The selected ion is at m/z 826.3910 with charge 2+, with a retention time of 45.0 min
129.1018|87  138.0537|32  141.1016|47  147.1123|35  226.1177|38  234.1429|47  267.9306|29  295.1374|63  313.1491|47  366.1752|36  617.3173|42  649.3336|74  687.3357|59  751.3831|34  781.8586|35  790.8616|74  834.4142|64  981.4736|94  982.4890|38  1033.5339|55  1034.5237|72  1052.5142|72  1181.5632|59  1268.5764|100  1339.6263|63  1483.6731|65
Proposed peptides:
* APGSASEAFFEQGPTR (0.99)
Molecular formula: C72H106N20O25; Monoisotopic mass: 1650.7638 Da; Bond coverage: 10 of 15; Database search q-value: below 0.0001; Protein's organism: Bos taurus; Neutral mass: 1650.767 Da; Stretches of unproven order: E11-R16
Identified fragments:
141.1016,a(2)
226.1177,b(3)
295.1374,b(4)-H2O
313.1491,b(4)
366.1752,b(5)-H2O
687.3357,y(6)
781.8586,y(15)-H2O++
790.8616,y(15)++
834.4142,y(7)
981.4736,y(8)
1034.5237,y(9)-H2O
1052.5142,y(9)
1181.5632,y(10)
1268.5764,y(11)
1339.6263,y(12)
1483.6731,y(14)

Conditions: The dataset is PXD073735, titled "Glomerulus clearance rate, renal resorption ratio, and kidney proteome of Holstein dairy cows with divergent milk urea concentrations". Organism: Bos taurus. Sample details: strain: German Holstein; material: kidney cortex and medulla; medium: total mixed ration, 15% crude protein. The digestion used trypsin. Data acquired on Q Exactive HF.